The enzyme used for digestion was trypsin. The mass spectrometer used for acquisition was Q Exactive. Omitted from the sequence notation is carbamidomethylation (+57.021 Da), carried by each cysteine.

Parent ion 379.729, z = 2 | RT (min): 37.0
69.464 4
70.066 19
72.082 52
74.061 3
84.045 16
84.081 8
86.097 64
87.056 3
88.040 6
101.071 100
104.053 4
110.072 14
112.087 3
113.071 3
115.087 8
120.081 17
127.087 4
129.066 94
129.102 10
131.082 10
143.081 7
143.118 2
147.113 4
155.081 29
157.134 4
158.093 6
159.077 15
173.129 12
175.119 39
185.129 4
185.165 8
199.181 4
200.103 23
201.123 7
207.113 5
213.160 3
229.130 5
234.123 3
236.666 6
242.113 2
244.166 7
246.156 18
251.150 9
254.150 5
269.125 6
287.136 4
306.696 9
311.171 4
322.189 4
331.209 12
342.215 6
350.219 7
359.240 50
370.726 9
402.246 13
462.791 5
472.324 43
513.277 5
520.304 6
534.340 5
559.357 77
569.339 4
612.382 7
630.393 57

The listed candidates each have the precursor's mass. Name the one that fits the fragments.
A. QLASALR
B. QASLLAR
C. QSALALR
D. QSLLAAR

(B)
Matched b and y ions: 3 for A, 9 for B, 6 for C and 3 for D.

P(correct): 99%
Peak labels:
84.045 → immonium Q-NH3
86.097 → immonium L/I
101.071 → a1
112.087 → immonium R-NH3
131.082 → int(AS-CO)
157.134 → int(LA-CO)
158.093 → y1-NH3
159.077 → int(AS)
173.129 → int(SL-CO)
175.119 → y1
185.129 → int(LA)
200.103 → b2
201.123 → int(SL)
229.130 → y2-NH3
236.666 → y4 2+
246.156 → y2
269.125 → b3-H2O
287.136 → b3
306.696 → y6-H2O 2+
342.215 → y3-NH3
359.240 → y3
370.726 → precursor-H2O 2+
472.324 → y4
559.357 → y5
612.382 → y6-H2O
630.393 → y6